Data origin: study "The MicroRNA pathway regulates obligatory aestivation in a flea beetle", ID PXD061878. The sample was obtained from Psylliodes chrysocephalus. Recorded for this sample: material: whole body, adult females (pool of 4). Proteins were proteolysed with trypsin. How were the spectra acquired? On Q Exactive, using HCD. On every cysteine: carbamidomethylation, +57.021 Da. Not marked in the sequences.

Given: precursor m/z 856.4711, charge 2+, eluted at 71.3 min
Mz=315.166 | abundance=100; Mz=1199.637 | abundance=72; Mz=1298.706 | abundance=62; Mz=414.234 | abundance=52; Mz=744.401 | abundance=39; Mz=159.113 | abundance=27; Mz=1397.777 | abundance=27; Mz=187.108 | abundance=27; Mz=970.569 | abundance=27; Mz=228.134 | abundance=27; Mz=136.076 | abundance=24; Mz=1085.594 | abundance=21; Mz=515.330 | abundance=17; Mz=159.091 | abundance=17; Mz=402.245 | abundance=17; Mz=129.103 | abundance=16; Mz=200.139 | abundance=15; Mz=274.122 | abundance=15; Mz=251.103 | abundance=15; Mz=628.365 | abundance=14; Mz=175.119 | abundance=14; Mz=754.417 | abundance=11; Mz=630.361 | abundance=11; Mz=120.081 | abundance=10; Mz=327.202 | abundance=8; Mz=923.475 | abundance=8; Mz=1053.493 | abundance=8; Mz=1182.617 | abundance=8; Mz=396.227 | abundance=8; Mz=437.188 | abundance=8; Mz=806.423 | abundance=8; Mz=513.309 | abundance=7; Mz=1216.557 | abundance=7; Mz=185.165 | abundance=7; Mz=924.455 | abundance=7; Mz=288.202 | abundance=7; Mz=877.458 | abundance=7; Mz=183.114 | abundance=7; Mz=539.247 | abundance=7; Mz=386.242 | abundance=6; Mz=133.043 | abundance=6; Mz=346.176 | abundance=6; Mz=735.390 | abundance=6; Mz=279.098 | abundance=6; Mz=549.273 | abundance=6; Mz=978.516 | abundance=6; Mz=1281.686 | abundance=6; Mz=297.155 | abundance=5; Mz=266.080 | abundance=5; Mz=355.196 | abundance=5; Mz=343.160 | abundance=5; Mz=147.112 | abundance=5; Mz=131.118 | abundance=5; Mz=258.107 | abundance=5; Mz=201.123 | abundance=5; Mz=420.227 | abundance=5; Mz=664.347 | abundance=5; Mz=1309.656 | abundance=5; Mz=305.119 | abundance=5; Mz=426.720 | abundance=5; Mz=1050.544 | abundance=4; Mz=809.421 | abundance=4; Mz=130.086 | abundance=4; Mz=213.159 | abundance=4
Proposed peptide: SVQVVNDLINDINLR (prob. 99%)
Elemental formula: C73H126N22O25
Calculated mass: 1710.9264 Da
Error: +0.7 ppm
Matched intensity: 68%
Bond coverage: 12 of 14
Species: Psylliodes chrysocephalus
Precursor neutral mass: 1710.928 Da
Stretches of unproven order: S1-V2
Annotated peaks:
m/z 175.12: y_1
m/z 288.20: y_2
m/z 402.25: y_3
m/z 515.33: y_4
m/z 630.36: y_5
m/z 744.40: y_6
m/z 970.57: y_8
m/z 1085.59: y_9
m/z 1199.64: y_10
m/z 1298.71: y_11
m/z 1397.78: y_12
m/z 187.11: b_2
m/z 315.17: b_3
m/z 414.23: b_4
m/z 1182.62: y_10-NH3
m/z 1281.69: y_11-NH3
m/z 754.42: y_13-H2O++
m/z 297.16: b_3-H2O
m/z 396.23: b_4-H2O
m/z 159.11: a_2
m/z 386.24: a_4
m/z 200.14: internal VQ-CO
m/z 228.13: internal VQ
m/z 327.20: internal VQV
m/z 343.16: internal NDL